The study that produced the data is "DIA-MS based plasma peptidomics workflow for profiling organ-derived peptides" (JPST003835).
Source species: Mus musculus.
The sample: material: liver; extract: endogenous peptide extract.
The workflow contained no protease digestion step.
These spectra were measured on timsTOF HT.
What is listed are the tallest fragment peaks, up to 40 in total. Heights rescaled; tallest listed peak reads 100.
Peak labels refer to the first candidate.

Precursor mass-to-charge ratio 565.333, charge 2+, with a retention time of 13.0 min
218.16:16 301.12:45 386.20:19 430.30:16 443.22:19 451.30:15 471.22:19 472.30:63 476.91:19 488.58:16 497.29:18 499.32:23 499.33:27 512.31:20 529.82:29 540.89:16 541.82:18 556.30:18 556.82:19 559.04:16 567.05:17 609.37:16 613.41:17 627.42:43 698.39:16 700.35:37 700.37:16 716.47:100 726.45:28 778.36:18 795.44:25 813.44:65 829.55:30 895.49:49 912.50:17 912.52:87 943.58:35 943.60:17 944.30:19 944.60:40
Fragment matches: 430.30 = y4, 716.47 = y7 +GKT, 829.55 = y8 +L, 943.60 = y9 +N, 472.30 = y9 2+, 301.12 = b3 +GEN, 471.22 = b5 +LG, 700.37 = b7 +KT, 813.44 = b8 +I, 912.52 = b9 +V, 795.44 = b8-H2O, 895.49 = b9-NH3, 443.22 = a5, 556.82 = precursor-NH3 2+
Suggested sequence: GENLGKTIVKA
Confidence: confident
PTMs: none
Theoretical neutral mass: 1128.6503 Da
Share of listed intensity explained: 50%
Cleavages seen: 7 of 10
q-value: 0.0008
From protein: Prostaglandin reductase 1 (Ptgr1, Q91YR9)
Residues: 319-329
Taxon: Mus musculus
Observed mass: 1128.651 Da